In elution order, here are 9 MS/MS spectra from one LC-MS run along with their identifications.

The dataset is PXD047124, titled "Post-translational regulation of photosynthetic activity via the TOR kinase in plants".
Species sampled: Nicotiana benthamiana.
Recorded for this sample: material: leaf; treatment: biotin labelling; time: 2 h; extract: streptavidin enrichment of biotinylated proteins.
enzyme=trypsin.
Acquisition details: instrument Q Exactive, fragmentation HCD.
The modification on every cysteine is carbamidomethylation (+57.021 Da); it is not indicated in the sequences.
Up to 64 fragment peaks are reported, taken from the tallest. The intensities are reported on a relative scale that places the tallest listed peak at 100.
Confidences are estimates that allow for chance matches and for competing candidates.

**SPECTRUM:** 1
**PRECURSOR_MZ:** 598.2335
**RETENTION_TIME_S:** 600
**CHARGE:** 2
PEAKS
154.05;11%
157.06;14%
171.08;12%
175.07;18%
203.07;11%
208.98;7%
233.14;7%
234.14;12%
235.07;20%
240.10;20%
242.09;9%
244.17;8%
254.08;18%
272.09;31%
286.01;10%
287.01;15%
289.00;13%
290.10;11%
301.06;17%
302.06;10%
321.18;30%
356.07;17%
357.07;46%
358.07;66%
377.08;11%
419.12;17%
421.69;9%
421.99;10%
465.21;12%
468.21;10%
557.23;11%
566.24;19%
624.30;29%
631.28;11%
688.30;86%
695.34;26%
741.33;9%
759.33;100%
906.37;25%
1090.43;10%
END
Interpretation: DSSM[+15.9949]AGYM[+15.9949]SSK
Conf.: 99%
Share of listed intensity explained: 56% | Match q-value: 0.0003 | Precursor neutral mass: 1194.452 Da | Order not fixed by the main ion series: D1-S2, S10-K11
Interpreted peaks:
759.33,y7
688.30,y6
272.09,b3-H2O
321.18,y3
624.30,y6-CH4SO
695.34,y7-CH4SO
906.37,y8
235.07,int. SM[+15.9949]
566.24,prec-CH4SO 2+
175.07,a2
419.12,b4-H2O
234.14,y2
631.28,y5
203.07,b2
290.10,b3
468.21,y4
741.33,y7-H2O

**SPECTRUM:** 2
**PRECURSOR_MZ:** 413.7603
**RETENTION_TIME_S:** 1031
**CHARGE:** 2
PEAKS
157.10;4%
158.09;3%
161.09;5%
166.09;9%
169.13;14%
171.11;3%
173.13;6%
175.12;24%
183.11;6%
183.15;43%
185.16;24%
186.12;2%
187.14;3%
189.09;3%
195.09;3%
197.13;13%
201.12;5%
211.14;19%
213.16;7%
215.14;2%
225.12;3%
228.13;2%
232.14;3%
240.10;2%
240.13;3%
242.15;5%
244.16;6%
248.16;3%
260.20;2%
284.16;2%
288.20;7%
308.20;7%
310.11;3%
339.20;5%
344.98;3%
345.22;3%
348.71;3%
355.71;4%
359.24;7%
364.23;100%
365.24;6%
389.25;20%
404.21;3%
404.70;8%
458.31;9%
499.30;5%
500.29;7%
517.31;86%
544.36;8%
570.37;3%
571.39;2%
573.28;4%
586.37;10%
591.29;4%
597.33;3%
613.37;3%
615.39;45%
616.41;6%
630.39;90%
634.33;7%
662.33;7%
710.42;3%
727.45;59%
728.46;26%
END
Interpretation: VPLQTIR
Conf.: 99%
Share of listed intensity explained: 65% | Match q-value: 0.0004 | Precursor neutral mass: 825.506 Da | Order not fixed by the main ion series: none
Interpreted peaks:
364.23,y6 2+
630.39,y5
517.31,y4
727.45,y6
183.15,int. PL-CO
175.12,y1
389.25,y3
211.14,int. PL
169.13,a2
197.13,b2
500.29,y4-NH3
288.20,y2
242.15,int. LQ
339.20,int. PLQ
499.30,y4-H2O
355.71,y6-NH3 2+
187.14,int. TI-CO
613.37,y5-NH3
158.09,y1-NH3
710.42,y6-NH3
215.14,int. TI

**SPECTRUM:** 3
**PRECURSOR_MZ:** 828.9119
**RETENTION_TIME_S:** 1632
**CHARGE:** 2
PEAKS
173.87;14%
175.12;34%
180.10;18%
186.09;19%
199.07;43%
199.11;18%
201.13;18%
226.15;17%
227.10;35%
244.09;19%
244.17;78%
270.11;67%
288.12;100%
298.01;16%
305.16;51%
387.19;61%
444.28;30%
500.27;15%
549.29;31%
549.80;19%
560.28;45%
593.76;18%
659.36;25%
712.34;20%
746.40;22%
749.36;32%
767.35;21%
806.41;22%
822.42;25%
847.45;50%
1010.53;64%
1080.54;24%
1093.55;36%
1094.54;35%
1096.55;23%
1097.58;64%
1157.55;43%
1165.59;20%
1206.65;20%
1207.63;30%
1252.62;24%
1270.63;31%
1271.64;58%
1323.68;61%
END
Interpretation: DTAVIM[+15.9949]YTSGSTGLPK
Conf.: 99%
Share of listed intensity explained: 45% | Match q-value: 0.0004 | Precursor neutral mass: 1655.809 Da | Order not fixed by the main ion series: D1-A3, G10-L14, P15-K16
Interpreted peaks:
288.12,b3
244.17,y2
270.11,b3-H2O
1010.53,y10
387.19,b4
847.45,y9
199.07,b2-H2O
1157.55,y11
1093.55,y11-CH4SO
1270.63,y12
659.36,y7
1252.62,y12-H2O
746.40,y8
226.15,y2-H2O
500.27,b5

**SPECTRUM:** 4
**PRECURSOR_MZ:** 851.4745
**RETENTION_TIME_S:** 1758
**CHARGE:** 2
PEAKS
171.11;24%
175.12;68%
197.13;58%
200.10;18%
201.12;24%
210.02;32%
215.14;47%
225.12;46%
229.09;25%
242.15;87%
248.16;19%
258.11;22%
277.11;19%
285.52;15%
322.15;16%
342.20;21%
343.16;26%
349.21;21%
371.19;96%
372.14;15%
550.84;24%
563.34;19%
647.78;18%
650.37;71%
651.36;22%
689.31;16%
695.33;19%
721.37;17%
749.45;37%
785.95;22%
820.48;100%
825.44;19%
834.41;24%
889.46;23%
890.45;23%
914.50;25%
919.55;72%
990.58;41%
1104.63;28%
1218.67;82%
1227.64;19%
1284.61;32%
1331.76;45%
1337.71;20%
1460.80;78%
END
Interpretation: LQELNNAVAVSTLTTK
Conf.: 99%
Share of listed intensity explained: 65% | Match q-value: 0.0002 | Precursor neutral mass: 1700.934 Da | Order not fixed by the main ion series: L1-Q2, T12-L13, T15-K16
Interpreted peaks:
820.48,y8
371.19,b3
242.15,b2
1218.67,y12
1460.80,y14
919.55,y9
650.37,y6
197.13,int. TL-H2O
215.14,int. TL
225.12,b2-NH3
1331.76,y13
990.58,y10
749.45,y7
1104.63,y11
229.09,int. NN
171.11,int. AV
258.11,int. QE
349.21,y3
695.33,b6-NH3
563.34,y5
248.16,y2

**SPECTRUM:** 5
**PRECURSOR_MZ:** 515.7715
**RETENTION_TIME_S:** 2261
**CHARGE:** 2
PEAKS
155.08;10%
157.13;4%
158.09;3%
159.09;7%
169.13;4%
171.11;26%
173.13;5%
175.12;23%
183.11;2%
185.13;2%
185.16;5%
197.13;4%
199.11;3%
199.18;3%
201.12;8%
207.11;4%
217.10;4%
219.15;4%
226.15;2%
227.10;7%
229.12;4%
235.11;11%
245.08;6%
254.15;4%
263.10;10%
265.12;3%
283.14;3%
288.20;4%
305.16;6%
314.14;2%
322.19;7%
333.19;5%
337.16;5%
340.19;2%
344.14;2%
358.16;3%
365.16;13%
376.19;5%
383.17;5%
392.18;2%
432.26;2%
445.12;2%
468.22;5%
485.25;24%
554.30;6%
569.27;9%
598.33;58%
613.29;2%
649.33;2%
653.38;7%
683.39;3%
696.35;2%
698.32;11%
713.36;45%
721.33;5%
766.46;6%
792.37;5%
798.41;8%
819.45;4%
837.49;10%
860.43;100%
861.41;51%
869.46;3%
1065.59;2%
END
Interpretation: AVFDLYFR
Conf.: 99%
Share of listed intensity explained: 56% | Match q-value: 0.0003 | Precursor neutral mass: 1029.528 Da | Order not fixed by the main ion series: A1-V2
Interpreted peaks:
860.43,y6
598.33,y4
713.36,y5
171.11,b2
485.25,y3
175.12,y1
235.11,int. FD-CO
263.10,int. FD
201.12,int. DL-CO
322.19,y2
305.16,y2-NH3
376.19,int. FDL
468.22,y3-NH3
229.12,int. DL
158.09,y1-NH3
392.18,int. DLY
Another precursor seems to contribute: GPVIDEVALVEHLR, 3+, precursor 516.29. Ions: b2 155.08, b3 254.15, y2 288.20, y4 554.30, y6 766.46, y7 837.49, y9 1065.59

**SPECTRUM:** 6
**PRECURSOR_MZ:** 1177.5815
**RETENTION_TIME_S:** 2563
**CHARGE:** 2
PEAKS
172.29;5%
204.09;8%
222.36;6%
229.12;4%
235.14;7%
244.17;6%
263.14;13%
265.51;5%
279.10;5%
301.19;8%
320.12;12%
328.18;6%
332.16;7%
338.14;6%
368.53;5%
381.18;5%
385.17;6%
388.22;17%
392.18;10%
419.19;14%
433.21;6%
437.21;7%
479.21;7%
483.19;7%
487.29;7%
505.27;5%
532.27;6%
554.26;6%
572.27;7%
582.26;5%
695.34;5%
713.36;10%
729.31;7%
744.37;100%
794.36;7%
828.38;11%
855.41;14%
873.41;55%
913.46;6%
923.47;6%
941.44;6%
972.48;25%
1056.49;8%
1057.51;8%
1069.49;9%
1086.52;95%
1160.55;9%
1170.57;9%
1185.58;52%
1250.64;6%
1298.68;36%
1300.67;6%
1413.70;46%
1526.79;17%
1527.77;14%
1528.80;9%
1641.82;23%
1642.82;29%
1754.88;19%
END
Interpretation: VYSSYLDLDLVNVEPCVSGPK
Conf.: 99%
Share of listed intensity explained: 81% | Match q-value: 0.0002 | Precursor neutral mass: 2353.148 Da | Order not fixed by the main ion series: V1-Y2, P15-C16, P20-K21
Interpreted peaks:
744.37,y7
1086.52,y10
873.41,y8
1185.58,y11
1413.70,y13
1298.68,y12
1642.82,y15 isotope
972.48,y9
1641.82,y15
1754.88,y16
1526.79,y14
388.22,y4
855.41,y8-H2O
419.19,b4-H2O
263.14,b2
320.12,int. YSS-H2O
828.38,b7
392.18,int. YLD
713.36,b6
1069.49,y10-NH3
301.19,y3
1056.49,b9
235.14,a2
332.16,b3-H2O
437.21,b4
487.29,y5
479.21,int. SYLD
1250.64,b11-H2O
244.17,y2
328.18,int. DLV
338.14,int. YSS
505.27,int. YLDL
695.34,b6-H2O
582.26,b5-H2O
229.12,int. LD

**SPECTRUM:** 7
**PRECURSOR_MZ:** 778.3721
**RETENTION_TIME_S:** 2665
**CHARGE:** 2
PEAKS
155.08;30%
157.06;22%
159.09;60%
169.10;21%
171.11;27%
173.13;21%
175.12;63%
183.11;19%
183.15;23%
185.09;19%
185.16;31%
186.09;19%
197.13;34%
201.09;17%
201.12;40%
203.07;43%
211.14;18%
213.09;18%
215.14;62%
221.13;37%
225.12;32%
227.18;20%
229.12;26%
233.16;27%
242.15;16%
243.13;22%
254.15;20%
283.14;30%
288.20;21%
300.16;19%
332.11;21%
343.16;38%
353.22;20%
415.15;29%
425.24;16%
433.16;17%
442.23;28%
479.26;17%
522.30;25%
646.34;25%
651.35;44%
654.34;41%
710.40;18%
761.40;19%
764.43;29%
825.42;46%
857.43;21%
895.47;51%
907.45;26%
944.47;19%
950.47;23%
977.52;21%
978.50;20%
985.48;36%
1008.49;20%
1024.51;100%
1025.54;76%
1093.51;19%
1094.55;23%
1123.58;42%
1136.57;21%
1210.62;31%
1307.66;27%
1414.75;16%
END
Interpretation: SDETVEMIEAYLR
Conf.: 99%
Share of listed intensity explained: 26% | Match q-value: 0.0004 | Precursor neutral mass: 1554.730 Da | Order not fixed by the main ion series: S1-D2, A10-Y11
Interpreted peaks:
1024.51,y8
175.12,y1
895.47,y7
651.35,y5
203.07,b2
1123.58,y9
764.43,y6
415.15,b4-H2O
522.30,y4
288.20,y2
332.11,b3
433.16,b4

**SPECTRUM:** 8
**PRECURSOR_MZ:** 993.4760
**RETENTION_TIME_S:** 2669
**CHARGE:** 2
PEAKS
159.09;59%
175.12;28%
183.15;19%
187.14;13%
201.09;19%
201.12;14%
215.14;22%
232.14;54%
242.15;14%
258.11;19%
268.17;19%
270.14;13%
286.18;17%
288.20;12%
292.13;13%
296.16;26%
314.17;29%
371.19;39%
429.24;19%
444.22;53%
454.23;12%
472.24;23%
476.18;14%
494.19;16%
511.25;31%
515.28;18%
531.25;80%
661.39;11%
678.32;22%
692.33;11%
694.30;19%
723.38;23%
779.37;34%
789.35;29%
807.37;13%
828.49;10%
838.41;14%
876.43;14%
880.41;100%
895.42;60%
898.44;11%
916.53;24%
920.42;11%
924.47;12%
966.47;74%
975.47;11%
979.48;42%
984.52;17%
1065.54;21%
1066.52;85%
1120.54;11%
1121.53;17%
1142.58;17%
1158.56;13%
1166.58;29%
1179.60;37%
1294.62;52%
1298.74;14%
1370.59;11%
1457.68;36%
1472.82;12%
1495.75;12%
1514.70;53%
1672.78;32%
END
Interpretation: [+42.0106]-ASIGTGYDLSVTTFSPDGR
Conf.: 99%
Share of listed intensity explained: 56% | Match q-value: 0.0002 | Precursor neutral mass: 1984.937 Da | Order not fixed by the main ion series: A1-S2, P16-D17
Interpreted peaks:
880.41,y8
1066.52,y10
531.25,y5
232.14,y2
1514.70,y14
444.22,y4
1294.62,y12
979.48,y9
371.19,b4
1179.60,y11
1457.68,y13
779.37,y7
1672.78,y16
511.25,b6-H2O
314.17,b3
789.35,b8-H2O
175.12,y1
296.16,b3-H2O
472.24,b5
678.32,y6
201.09,b2
286.18,a3
201.12,int. SI
454.23,b5-H2O
692.33,b7

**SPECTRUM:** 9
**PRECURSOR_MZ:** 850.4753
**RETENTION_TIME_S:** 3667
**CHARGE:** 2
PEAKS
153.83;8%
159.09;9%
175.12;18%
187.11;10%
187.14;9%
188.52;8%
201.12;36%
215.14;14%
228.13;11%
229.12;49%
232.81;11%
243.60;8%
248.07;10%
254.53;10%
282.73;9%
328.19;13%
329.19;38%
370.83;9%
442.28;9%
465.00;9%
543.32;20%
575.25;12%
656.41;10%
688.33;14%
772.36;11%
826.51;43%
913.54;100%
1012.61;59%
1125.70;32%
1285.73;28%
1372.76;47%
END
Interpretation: DLVSCLVSGLLTIGPR
Conf.: 99%
Share of listed intensity explained: 85% | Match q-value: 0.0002 | Precursor neutral mass: 1698.936 Da | Order not fixed by the main ion series: D1-L2, G9-L10, G14-P15
Interpreted peaks:
913.54,y9
1012.61,y10
229.12,b2
1372.76,y13
826.51,y8
329.19,y3
201.12,a2
1125.70,y11
1285.73,y12
543.32,y5
175.12,y1
215.14,int. LT
688.33,b6
328.19,b3
575.25,b5
187.11,int. VS
248.07,int. SC
656.41,y6
187.14,int. LT-CO
442.28,y4